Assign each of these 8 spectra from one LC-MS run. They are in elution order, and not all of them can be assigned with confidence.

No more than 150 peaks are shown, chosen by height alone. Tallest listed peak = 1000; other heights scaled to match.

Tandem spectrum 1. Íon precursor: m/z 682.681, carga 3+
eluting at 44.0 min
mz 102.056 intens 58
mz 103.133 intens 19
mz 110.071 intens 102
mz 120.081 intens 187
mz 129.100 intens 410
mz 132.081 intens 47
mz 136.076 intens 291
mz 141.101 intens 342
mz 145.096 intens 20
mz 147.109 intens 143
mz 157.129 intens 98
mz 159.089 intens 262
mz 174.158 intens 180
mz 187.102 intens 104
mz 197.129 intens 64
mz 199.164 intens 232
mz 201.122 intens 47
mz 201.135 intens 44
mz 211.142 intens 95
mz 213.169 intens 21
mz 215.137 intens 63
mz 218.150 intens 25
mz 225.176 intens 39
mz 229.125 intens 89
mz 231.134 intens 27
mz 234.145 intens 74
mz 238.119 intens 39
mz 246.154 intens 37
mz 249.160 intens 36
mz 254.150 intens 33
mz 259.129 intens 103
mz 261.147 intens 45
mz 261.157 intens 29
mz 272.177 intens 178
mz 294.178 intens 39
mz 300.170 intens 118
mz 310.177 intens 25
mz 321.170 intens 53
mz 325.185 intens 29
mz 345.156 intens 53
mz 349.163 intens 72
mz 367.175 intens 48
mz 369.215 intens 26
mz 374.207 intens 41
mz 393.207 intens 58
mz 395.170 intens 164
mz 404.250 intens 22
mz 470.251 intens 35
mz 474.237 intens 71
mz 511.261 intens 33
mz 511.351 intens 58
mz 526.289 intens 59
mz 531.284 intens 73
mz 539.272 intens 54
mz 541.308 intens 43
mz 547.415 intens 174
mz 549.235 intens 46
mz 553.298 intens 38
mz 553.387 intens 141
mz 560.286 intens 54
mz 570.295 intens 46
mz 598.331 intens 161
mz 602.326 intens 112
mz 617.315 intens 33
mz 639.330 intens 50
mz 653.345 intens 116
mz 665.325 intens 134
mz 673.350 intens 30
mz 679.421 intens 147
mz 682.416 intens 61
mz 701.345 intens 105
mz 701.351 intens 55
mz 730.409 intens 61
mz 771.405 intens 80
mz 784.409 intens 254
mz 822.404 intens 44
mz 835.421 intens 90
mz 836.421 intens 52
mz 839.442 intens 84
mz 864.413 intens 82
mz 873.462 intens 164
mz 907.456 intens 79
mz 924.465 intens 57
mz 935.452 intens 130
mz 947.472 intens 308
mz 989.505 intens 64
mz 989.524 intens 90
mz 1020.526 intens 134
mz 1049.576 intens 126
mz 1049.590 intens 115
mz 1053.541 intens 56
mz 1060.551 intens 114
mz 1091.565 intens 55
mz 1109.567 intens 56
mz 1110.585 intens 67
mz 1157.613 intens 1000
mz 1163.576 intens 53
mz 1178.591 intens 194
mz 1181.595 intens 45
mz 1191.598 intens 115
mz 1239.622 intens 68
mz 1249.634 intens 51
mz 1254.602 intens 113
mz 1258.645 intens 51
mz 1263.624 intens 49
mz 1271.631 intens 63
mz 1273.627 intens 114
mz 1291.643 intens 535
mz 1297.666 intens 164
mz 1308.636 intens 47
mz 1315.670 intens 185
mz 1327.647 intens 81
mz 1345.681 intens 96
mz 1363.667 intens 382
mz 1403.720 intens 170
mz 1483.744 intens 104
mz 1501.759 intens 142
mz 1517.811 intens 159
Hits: not identified
Precursor neutral mass: 2045.021 Da

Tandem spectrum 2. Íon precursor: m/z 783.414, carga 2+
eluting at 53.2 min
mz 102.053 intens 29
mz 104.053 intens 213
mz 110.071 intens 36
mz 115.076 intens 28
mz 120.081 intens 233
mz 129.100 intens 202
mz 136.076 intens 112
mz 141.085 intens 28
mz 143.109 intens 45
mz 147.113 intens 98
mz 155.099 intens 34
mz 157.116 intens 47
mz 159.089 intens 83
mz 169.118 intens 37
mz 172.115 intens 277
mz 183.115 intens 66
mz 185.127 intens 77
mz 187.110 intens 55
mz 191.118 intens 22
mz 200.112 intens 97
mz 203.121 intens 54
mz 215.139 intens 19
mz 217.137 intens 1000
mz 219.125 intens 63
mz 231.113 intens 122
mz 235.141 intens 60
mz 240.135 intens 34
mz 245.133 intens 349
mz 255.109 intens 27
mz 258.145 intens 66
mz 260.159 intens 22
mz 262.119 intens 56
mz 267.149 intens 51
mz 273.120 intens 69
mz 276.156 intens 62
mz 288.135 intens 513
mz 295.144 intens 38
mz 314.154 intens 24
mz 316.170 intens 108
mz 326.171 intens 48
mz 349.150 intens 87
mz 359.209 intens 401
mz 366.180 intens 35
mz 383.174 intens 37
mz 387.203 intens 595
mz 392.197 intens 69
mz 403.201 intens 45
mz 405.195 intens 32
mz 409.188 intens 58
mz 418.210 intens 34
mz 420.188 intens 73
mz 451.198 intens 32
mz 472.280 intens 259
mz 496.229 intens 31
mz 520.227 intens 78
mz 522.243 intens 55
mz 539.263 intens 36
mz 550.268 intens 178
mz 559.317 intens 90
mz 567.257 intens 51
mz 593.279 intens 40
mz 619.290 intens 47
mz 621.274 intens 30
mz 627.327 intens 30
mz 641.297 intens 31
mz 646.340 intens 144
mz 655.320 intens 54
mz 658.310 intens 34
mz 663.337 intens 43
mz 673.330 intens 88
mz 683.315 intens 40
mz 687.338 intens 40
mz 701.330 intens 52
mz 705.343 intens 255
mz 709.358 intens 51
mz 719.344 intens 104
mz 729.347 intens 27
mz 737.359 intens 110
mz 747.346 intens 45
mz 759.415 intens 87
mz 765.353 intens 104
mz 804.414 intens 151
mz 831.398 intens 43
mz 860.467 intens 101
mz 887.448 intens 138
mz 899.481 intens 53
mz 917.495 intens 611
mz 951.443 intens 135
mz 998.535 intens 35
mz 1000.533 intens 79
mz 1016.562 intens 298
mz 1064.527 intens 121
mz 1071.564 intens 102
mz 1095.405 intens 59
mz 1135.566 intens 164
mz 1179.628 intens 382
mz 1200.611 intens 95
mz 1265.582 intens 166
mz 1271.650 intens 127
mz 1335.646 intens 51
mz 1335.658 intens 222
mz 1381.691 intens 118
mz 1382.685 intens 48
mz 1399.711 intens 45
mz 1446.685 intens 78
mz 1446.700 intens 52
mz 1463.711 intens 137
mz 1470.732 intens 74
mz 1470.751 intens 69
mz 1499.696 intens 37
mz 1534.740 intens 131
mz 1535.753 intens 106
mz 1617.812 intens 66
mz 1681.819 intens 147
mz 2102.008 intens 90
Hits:
- (+26.02)-FGGVYVGTLSSPEVK (prob. 80%)
- (+26.02)-FGGVYVGTLSSPVEK (prob. 10%)
The order of two neighbouring residues is in doubt.
Precursor neutral mass: 1564.813 Da
Interpreted peaks, taking the likeliest candidate: 120.081: imm(F) | 136.076: imm(Y) | 147.113: y1 | 203.121: a2 | 231.113: b2 | 240.135: VGT-H2O internal | 258.145: VGT internal | 288.135: b3 | 326.171: PEV internal | 359.209: a4 | 387.203: b4 | 472.280: y4 | 550.268: b5 | 646.340: y6 | 860.467: y8 | 899.481: y9-H2O | 917.495: y9 | 1016.562: y10 | 1179.628: y11

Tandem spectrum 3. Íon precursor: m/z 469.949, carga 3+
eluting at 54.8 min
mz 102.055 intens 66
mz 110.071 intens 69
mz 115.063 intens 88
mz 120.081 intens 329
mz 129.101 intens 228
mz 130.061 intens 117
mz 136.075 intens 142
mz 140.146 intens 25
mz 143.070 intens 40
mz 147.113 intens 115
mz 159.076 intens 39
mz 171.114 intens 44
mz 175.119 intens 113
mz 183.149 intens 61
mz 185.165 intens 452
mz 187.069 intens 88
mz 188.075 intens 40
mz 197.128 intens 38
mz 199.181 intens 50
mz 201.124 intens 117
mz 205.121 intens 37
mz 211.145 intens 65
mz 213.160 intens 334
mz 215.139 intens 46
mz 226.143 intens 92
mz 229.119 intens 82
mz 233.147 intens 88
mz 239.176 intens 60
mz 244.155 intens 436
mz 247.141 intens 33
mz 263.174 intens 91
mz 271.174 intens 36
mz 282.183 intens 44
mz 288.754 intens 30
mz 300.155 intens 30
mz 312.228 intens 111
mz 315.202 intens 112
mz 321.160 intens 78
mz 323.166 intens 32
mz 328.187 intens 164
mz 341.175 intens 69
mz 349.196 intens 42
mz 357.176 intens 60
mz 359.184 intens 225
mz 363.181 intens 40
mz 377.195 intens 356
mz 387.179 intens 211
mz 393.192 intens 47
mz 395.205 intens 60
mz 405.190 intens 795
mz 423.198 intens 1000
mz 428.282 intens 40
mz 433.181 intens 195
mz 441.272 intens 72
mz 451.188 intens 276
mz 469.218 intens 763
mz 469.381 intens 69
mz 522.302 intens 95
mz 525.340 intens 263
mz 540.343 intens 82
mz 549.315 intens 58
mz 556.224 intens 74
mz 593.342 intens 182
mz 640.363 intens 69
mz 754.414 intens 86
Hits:
- VIVIDINDPLAPK at M+1 (prob. 99%)
Monoisotopic mass: 1405.8181 Da; Precursor neutral mass: 1406.825 Da (M+1 peak)
Interpreted peaks: 129.101: y1-H2O | 147.113: y1 | 185.165: a2 | 213.160: b2 | 263.174: y5++ | 282.183: PLA internal | 312.228: b3 | 315.202: y3 | 328.187: VID internal | 428.282: y4 | 441.272: IVID internal | 525.340: y5 | 540.343: b5 | 640.363: y6 | 754.414: y7

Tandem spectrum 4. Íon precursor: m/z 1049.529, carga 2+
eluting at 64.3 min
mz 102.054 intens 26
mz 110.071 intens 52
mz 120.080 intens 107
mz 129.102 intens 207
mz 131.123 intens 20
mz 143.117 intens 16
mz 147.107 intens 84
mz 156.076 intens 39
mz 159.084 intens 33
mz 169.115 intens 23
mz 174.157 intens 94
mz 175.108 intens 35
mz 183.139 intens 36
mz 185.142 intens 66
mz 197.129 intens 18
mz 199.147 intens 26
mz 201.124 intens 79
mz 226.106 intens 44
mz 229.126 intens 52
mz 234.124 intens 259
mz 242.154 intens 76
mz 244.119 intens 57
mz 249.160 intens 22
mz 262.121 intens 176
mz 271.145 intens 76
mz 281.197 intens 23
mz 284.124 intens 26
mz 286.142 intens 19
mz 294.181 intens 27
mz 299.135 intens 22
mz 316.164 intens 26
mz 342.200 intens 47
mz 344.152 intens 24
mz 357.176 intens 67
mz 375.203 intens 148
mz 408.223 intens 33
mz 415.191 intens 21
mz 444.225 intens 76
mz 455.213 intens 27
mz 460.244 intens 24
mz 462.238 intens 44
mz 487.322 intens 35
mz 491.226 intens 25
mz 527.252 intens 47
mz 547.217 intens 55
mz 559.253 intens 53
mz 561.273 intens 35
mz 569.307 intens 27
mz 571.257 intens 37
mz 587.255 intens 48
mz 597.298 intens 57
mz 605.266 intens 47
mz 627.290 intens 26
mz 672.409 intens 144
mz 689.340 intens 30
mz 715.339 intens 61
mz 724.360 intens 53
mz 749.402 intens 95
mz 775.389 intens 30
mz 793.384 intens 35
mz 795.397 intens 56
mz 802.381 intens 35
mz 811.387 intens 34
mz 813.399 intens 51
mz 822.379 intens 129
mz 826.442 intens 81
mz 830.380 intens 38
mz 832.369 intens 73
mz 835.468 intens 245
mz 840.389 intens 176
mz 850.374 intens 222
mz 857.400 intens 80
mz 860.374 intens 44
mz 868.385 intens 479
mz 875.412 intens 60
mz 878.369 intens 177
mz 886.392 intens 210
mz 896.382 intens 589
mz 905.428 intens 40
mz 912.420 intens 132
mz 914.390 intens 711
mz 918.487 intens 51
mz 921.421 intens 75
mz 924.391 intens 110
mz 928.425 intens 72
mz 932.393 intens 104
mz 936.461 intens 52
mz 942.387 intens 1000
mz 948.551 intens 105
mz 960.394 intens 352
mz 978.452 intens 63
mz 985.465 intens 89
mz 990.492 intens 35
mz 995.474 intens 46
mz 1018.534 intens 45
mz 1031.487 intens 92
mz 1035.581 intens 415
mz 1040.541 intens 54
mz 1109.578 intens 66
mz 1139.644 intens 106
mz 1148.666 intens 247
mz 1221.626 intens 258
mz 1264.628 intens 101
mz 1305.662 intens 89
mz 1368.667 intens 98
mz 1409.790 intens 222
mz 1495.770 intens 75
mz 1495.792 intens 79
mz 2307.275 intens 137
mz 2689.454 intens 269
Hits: unassigned
Precursor neutral mass: 2097.043 Da

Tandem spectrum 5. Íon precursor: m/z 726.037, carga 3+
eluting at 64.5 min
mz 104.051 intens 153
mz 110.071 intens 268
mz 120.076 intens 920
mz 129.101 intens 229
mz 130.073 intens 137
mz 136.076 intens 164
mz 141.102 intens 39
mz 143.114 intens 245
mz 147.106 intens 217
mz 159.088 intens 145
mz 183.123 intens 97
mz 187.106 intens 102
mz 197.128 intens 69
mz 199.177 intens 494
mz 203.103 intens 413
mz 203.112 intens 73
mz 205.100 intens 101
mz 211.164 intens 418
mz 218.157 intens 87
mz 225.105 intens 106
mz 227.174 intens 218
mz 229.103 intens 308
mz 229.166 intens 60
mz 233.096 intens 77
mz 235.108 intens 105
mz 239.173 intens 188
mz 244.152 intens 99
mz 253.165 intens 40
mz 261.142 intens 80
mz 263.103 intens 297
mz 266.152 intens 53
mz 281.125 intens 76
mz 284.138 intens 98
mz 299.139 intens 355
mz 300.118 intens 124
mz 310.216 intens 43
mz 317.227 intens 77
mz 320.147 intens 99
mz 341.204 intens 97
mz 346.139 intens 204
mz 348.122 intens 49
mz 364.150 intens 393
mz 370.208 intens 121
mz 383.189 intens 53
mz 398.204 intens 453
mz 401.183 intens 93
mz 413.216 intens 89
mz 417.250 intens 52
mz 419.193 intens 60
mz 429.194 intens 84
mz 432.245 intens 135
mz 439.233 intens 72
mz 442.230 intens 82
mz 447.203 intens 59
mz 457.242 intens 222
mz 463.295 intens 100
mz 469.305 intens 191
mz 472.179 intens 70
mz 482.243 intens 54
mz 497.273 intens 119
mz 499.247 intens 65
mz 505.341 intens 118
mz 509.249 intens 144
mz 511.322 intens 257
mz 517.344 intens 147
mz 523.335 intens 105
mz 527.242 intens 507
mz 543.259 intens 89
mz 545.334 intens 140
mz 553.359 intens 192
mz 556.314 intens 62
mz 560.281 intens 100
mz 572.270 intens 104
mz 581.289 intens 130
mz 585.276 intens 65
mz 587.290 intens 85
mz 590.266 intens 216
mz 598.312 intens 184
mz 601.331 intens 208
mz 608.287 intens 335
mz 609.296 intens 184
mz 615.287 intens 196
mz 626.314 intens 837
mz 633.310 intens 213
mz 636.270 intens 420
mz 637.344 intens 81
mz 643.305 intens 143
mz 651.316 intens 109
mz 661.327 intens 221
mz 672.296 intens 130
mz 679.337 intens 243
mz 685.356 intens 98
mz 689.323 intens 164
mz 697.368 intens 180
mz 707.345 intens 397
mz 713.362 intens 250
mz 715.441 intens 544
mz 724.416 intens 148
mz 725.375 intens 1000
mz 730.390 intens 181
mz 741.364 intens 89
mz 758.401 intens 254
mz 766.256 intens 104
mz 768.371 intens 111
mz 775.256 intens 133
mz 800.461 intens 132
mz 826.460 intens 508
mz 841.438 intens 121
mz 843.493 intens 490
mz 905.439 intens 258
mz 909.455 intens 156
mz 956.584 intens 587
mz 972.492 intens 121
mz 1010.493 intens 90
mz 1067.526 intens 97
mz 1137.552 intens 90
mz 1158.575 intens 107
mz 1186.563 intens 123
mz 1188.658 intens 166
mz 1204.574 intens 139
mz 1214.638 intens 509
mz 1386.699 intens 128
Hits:
- IINNAFGIEEGLM(+15.99)TTVHSIT (prob. 90%)
Monoisotopic mass: 2175.0882 Da; Precursor neutral mass: 2175.089 Da
Interpreted peaks: 104.051: imm(M) | 110.071: imm(H) | 199.177: a2 | 227.174: b2 | 439.233: y4-H2O | 457.242: y4 | 556.314: y5 | 713.362: b7-NH3 | 730.390: b7 | 758.401: y7 | 826.460: b8-NH3 | 841.438: y8-CH4SO | 905.439: y8 | 909.455: y17-H2O++ | 972.492: b18++ | 1158.575: b11 | 1186.563: y11-H2O | 1204.574: y11

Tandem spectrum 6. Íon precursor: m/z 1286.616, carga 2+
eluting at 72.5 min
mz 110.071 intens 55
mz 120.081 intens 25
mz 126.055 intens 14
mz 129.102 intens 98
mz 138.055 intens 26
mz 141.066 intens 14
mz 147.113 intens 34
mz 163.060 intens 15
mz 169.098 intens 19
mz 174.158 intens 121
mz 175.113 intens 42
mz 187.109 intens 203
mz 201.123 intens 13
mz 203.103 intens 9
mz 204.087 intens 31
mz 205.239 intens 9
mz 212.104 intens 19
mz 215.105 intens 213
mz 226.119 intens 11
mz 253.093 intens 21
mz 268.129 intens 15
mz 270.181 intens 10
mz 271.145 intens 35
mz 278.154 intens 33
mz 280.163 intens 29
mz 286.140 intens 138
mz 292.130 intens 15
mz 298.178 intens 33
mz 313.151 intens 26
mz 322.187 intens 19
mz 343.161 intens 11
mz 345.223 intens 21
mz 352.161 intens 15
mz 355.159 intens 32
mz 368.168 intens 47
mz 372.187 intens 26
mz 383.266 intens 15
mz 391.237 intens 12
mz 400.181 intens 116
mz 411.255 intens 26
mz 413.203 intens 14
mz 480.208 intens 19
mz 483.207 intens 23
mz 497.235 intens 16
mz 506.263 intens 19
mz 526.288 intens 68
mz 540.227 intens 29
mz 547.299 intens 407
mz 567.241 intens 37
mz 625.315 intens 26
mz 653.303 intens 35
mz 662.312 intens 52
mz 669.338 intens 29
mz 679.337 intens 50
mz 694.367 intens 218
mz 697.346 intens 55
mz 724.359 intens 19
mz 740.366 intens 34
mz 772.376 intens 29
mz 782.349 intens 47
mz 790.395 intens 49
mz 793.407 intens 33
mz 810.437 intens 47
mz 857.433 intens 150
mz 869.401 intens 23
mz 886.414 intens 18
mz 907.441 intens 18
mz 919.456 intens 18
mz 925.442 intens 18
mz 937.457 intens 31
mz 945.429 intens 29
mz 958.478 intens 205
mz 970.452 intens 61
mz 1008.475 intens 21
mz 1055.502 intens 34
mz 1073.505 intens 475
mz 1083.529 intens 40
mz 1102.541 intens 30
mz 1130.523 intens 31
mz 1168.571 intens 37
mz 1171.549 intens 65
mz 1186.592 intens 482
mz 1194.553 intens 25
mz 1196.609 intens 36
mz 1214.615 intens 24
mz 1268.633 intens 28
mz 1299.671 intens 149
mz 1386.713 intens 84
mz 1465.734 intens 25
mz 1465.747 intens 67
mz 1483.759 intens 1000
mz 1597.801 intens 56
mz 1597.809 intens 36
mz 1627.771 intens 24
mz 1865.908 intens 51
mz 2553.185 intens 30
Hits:
- MVHN(+0.98)GIEYGDMQLITEAYDIMK (prob. 90%)
Monoisotopic mass: 2571.1695 Da; Precursor neutral mass: 2571.217 Da
Interpreted peaks: 110.071: imm(H) | 129.102: y1-H2O | 147.113: y1 | 278.154: y2 | 368.168: b3 | 391.237: y3 | 483.207: b4 | 506.263: y4 | 540.227: b5 | 625.315: a6 | 653.303: b6 | 669.338: y5 | 740.366: y6 | 782.349: b7 | 869.401: y7 | 945.429: b8 | 970.452: y8 | 1008.475: y17-NH3++ | 1083.529: y9 | 1171.549: y20++ | 1196.609: y10 | 1627.771: y14

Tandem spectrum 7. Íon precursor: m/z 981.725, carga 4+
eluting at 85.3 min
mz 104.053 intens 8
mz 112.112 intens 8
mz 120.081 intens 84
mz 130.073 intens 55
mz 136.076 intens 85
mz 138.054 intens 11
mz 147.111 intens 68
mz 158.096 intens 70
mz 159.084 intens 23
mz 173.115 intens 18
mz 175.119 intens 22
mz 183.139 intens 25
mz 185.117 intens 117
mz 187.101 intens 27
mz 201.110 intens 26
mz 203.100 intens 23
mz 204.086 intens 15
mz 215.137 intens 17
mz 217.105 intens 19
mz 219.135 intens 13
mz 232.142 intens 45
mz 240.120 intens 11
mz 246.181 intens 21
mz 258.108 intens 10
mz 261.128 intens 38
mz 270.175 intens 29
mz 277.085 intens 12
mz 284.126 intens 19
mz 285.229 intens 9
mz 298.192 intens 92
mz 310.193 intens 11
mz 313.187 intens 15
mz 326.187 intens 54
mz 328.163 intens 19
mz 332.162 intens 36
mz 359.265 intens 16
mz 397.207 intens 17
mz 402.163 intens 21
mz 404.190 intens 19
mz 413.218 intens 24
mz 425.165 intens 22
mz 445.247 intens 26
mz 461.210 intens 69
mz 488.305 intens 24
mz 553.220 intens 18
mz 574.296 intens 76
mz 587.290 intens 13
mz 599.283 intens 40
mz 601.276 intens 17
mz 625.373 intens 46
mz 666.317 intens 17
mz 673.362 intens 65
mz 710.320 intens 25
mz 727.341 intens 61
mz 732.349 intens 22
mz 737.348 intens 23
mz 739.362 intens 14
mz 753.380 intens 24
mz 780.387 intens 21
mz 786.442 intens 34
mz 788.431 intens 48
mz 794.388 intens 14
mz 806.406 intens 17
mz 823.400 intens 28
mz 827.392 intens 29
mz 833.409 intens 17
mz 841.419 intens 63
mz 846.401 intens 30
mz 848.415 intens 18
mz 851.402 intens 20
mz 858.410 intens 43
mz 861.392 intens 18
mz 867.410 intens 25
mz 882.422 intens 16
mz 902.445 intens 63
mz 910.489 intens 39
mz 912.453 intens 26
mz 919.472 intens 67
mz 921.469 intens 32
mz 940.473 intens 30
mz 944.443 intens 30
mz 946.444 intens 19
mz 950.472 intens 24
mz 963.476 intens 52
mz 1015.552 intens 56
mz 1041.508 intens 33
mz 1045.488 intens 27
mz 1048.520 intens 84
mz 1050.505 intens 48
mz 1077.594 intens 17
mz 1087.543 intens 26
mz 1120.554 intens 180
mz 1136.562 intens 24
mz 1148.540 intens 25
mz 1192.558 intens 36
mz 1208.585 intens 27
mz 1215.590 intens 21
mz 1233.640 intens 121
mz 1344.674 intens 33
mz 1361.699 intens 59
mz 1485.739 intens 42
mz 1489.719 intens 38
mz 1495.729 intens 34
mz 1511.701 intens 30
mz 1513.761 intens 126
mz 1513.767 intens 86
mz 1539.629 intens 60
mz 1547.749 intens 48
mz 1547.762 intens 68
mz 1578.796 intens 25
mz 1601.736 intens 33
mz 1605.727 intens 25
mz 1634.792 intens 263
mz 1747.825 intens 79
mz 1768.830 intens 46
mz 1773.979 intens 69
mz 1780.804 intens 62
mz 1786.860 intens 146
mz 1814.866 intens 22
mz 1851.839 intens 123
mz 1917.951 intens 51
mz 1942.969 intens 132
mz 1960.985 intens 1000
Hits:
- VFM(+15.99)EQPHYTENFIQAIMEAIPEGSQGATLVIGGDGR at M+2 (prob. 75%)
- VFMEQP(+15.99)HYTENFIQAIMEAIPEGSQGATLVIGGDGR at M+2 (prob. 10%)
- something else (prob. 15%)
The site of the modification is ambiguous.
Precursor neutral mass: 3922.871 Da (M+2 peak)
Interpreted peaks, taking the likeliest candidate: 104.053: imm(M) | 120.081: imm(F) | 136.076: imm(Y) | 175.119: y1 | 232.142: y2 | 404.190: y4 | 461.210: y5 | 574.296: y6 | 673.362: y7 | 786.442: y8 | 1015.552: y11 | 1513.761: y16 | 1780.804: b14 | 1851.839: b15

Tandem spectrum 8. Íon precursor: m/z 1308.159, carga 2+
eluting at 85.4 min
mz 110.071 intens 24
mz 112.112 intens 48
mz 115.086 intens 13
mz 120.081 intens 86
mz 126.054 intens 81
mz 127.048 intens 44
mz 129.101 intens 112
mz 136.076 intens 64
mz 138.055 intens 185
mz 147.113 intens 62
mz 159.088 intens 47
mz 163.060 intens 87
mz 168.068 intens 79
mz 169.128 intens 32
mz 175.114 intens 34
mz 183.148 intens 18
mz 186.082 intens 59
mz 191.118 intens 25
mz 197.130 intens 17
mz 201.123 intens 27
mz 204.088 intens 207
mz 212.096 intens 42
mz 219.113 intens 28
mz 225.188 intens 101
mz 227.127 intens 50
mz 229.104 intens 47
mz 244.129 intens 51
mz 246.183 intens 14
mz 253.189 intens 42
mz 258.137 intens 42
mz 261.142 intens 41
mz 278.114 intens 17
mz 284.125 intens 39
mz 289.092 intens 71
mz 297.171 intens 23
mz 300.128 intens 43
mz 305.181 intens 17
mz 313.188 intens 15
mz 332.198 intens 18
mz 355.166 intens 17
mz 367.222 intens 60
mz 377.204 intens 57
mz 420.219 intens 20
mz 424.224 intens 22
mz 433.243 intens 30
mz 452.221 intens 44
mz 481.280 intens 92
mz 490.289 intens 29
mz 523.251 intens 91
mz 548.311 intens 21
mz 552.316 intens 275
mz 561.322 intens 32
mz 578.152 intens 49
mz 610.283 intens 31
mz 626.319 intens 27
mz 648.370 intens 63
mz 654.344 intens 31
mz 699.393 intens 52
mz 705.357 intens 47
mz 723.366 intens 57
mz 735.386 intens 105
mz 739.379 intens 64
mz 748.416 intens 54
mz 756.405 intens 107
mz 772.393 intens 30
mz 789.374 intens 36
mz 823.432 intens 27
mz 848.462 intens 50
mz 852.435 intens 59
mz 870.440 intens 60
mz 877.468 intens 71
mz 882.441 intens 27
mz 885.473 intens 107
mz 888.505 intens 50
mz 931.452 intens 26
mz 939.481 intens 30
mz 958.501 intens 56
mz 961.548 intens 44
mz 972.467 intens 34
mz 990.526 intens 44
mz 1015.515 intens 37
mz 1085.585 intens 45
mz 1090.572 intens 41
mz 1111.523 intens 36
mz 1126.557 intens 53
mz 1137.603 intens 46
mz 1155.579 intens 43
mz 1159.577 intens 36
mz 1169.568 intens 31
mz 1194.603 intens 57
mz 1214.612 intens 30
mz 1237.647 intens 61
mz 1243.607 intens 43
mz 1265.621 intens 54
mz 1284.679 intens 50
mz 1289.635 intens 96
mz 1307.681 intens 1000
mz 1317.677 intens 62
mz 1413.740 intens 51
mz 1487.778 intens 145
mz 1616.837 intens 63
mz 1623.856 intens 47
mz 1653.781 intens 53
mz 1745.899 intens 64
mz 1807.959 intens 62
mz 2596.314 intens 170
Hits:
- AFLSEDGSPSPIEFFLSSDAASIVK at M+1 (prob. 75%)
- something else (prob. 25%)
Precursor neutral mass: 2614.303 Da (M+1 peak)
Interpreted peaks: 120.081: imm(F) | 129.101: y1-H2O | 147.113: y1 | 191.118: a2 | 219.113: b2 | 246.183: y2 | 332.198: b3 | 877.468: y9 | 939.481: y18-NH3++ | 1137.603: y11 | 1284.679: y12 | 1413.740: y13 | 1623.856: y15 | 1807.959: y17

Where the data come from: The proteins underwent trypsin digestion.